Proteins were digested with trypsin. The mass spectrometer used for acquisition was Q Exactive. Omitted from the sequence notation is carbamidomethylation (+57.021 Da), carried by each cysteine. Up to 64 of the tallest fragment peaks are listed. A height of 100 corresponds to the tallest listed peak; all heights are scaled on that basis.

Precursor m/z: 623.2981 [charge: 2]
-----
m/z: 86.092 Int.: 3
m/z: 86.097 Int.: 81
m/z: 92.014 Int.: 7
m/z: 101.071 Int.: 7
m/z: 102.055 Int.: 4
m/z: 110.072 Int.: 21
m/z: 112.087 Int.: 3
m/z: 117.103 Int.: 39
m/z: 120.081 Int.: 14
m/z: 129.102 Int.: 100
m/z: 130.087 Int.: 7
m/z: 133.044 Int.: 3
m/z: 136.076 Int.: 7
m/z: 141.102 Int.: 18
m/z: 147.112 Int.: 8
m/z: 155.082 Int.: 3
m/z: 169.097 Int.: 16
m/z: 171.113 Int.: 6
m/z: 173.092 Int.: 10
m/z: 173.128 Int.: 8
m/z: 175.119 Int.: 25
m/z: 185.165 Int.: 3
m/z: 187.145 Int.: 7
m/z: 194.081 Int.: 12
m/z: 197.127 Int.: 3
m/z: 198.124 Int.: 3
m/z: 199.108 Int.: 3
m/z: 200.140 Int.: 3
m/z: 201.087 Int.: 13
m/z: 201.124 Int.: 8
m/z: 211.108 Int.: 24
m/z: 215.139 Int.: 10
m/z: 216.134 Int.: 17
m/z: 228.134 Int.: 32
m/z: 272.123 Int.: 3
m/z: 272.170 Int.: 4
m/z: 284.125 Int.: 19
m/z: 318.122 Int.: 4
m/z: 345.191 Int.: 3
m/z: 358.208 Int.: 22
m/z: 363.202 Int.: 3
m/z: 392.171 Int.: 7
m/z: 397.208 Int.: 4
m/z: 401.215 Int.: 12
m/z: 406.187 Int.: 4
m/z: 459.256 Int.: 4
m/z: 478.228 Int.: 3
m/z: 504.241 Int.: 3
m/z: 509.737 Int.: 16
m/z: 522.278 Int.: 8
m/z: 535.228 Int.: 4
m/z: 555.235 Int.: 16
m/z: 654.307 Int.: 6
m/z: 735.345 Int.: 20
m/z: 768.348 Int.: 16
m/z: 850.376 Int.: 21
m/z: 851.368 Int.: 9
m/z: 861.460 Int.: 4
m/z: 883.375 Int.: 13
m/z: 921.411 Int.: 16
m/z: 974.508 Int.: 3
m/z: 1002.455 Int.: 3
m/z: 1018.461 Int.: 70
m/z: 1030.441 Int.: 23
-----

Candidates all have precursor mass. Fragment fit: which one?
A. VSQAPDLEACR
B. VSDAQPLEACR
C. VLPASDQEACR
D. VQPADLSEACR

D. Matched b and y ion counts: 3 for A, 3 for B, 3 for C and 9 for D.

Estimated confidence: near certain
Ions assigned: imm(L/I) (86.10), imm(Q) (101.07), imm(E) (102.06), imm(R-NH3) (112.09), imm(C(cam)) (133.04), y1 (175.12), a2 (200.14), b2-NH3 (211.11), b2 (228.13), int. PAD (284.13), y2-NH3 (318.12), int. PADL (397.21), y3 (406.19), y9 2+ (509.74), y4 (535.23), y6 (735.35), y7 (850.38), y8 (921.41), y9 (1018.46)